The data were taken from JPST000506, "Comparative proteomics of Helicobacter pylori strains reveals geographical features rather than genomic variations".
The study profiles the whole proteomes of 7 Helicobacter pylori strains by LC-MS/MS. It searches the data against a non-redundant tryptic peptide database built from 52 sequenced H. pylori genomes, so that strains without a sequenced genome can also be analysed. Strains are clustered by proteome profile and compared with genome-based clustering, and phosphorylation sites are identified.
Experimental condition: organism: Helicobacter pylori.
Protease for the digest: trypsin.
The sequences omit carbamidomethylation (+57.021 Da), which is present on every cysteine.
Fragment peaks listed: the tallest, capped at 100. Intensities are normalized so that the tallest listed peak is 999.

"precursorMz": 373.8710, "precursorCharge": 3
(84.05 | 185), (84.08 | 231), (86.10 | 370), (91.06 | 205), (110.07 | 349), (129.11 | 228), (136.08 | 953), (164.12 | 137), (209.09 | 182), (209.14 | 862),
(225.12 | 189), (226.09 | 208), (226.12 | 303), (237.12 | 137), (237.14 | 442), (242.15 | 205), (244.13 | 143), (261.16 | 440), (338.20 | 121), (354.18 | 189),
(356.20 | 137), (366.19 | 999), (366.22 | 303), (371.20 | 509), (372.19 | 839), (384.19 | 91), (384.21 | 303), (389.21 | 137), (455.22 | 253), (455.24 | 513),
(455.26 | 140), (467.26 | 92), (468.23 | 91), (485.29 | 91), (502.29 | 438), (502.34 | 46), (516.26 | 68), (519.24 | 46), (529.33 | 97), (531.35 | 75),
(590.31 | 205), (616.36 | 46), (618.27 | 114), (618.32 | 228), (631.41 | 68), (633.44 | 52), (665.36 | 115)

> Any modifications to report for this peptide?
No, none.

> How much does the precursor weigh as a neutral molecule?
Multiplying (m/z − 1.00728) by 3 gives a neutral mass of 1118.591 Da.

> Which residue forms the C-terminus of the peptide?
Lysine, symbol K.

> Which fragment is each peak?
Imm-H at 110.07, Imm-Y at 136.08, int LQ at 242.15, y2-NH3 at 244.13, y2 at 261.16, a3 at 356.20, b6++ at 366.19, y3-H2O at 371.20, y3-NH3 at 372.19, b3 at 384.21, y3 at 389.21, b4 at 455.24, y4 at 502.29, b5 at 618.32, y5 at 665.36

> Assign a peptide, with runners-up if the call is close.
HVFAYLQNK
Est. probability: 95%
Alternatives: nothing close

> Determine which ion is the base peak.
m/z 366.19 represents b6++, namely the first 6 residues (HVFAYL), charge 2+.

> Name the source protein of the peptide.
Large ribosomal subunit protein bL17 (rplQ, P56042, Helicobacter pylori), residues 65 to 73.

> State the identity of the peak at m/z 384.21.
The peak at m/z 384.21 is assigned to b3, which represents the first 3 residues (HVF), charge 1+.